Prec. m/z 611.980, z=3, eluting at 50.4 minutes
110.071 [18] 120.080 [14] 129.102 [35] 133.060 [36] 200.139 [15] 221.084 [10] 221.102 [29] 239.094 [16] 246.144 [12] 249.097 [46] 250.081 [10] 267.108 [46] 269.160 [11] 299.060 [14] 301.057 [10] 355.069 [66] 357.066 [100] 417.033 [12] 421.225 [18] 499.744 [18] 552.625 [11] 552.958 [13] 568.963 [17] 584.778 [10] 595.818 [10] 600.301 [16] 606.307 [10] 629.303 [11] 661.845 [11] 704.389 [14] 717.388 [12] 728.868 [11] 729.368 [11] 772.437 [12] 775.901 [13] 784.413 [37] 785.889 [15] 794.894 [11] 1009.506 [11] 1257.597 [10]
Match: EHGIRFFETSAKANIN, 90%
PTMs: none; Elemental formula: C81H124N24O25; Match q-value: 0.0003
Annotation: b2-18 at 249.097 | b2 at 267.108 | y14(2+) at 784.413 | y1 at 133.060 | imm(H) at 110.071 | b8-18(2+) at 499.744 | y15(3+) at 568.963 | int(AK) at 200.139 | b14-18(2+) at 785.889 | imm(F) at 120.080 | y14-17(2+) at 775.901 | y7 at 717.388 | y2 at 246.144 | b13-18(2+) 13C at 729.368 | b11-18(2+) at 629.303 | b14(2+) at 794.894 | b13-18(2+) at 728.868 | p-17(3+) at 606.307 | b11-18 at 1257.597

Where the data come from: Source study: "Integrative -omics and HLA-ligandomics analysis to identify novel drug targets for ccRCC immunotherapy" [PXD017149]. Origin (species): Homo sapiens. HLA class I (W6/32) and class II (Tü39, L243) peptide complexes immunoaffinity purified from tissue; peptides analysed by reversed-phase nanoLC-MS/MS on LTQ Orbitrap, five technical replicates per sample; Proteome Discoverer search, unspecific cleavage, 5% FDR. Sample details: material: tumor tissue; clinical group: clear cell renal cell carcinoma; extract: HLA class II peptides (Tü39 and L243 immunoprecipitation). The peptides under study were measured in the absence of a protease digestion step. Instrument: LTQ Orbitrap, HCD.